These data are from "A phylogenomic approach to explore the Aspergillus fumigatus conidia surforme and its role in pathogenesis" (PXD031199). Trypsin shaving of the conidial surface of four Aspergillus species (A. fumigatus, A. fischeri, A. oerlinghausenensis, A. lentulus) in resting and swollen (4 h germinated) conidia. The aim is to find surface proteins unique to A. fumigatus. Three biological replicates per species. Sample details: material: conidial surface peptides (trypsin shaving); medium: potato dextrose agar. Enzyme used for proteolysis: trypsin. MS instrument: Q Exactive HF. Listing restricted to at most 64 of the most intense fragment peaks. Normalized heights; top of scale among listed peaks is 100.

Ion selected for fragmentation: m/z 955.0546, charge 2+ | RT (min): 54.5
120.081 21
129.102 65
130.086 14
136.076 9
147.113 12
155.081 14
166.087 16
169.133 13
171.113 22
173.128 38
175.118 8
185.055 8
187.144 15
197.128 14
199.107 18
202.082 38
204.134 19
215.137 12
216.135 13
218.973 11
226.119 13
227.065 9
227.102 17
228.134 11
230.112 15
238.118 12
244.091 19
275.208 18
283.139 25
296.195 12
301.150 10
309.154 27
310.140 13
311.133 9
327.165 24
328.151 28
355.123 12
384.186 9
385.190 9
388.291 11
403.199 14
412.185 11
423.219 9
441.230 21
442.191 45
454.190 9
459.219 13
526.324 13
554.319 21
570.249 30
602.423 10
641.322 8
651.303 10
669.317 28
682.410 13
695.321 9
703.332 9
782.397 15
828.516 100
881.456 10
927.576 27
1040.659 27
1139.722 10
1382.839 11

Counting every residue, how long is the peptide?
17 amino acid residues.

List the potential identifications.
TVPTQDQVLVPETLLKK
Estimated confidence: confident, 99%
Competing matches: none in contention

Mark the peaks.
| m/z | ion |
|---|---|
| 129.102 | y(1)-H2O |
| 130.086 | y(1)-NH3 |
| 147.113 | y(1) |
| 173.128 | a(2) |
| 275.208 | y(2) |
| 309.154 | int(PTQ-H2O) |
| 310.140 | int(PET-H2O) |
| 327.165 | int(PTQ) |
| 328.151 | int(PET) |
| 388.291 | y(3) |
| 442.191 | int(PTQD) |
| 554.319 | int(PETLL) |
| 570.249 | int(PTQDQ) |
| 602.423 | y(5) |
| 669.317 | int(PTQDQV) |
| 682.410 | int(PETLLK) |
| 828.516 | y(7) |
| 927.576 | y(8) |
| 1040.659 | y(9) |